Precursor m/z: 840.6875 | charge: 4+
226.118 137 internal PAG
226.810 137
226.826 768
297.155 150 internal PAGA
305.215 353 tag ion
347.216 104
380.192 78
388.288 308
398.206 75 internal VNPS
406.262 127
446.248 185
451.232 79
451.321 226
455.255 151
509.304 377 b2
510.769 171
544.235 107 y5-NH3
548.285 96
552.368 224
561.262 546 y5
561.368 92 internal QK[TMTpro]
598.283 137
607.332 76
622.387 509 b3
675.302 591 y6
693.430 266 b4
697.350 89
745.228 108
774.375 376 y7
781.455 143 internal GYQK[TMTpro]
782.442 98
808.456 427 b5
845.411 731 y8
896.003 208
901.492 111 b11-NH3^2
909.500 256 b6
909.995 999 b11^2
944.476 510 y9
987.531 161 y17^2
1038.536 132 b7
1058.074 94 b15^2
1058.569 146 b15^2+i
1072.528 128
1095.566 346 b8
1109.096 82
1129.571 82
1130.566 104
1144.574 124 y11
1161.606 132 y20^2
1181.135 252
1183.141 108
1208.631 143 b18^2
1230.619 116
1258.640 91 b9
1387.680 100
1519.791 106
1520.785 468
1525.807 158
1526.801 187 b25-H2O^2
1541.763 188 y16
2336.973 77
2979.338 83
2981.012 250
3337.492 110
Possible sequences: {"[TMTpro]-GFIADTEGYQK[TMTpro]PAGATAQ[Deamidated]VAVNPSSDR": "likely"}
Neutral mass: 3358.721 Da

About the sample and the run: Proteins were subjected to digestion with trypsin. Acquired on Orbitrap Fusion Lumos.